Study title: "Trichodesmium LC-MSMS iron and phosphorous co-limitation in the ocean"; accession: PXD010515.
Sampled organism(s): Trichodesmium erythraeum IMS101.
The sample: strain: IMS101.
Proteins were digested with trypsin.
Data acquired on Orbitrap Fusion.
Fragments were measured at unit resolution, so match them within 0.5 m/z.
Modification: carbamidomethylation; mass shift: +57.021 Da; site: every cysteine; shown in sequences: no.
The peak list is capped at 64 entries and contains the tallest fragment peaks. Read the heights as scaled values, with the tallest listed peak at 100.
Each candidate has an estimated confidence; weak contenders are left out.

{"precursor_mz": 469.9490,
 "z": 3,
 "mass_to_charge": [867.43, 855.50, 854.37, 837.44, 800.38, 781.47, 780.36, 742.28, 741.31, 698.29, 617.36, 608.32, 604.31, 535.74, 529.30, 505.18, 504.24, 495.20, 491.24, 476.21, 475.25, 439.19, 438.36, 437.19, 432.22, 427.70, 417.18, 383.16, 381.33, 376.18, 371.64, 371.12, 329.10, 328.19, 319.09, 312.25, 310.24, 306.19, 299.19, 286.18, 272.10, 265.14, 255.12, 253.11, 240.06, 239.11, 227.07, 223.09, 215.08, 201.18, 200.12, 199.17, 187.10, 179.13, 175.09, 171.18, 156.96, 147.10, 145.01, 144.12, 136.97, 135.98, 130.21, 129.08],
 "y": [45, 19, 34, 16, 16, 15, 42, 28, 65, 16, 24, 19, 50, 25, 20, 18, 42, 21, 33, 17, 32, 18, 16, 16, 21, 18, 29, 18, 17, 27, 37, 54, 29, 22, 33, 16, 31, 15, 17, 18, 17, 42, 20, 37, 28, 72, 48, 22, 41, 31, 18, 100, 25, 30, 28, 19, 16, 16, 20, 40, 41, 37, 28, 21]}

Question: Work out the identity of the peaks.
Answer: y1 +R 175.09 | y3 +SN 376.18 | y4 +D 491.24 | y5 +I 604.31 | y6 +H 741.31 | y6++ 371.12 | y7 +I 854.37 | y7++ 427.70 | b2 +LI 227.07 | b11++ 617.36 | y2-NH3 272.10 | b11-H2O++ 608.32 | a2 199.17 | a3 312.25 | y6 isotope 742.28 | y7 isotope 855.50

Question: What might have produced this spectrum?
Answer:
1. LIITLIHIDSNR 0.99

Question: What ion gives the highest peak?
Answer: The peak at m/z 199.17 comes from a2, that is, the first 2 residues (LI), charge 1+, minus CO.

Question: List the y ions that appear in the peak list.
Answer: y1, y3, y4, y5, y6 and y7.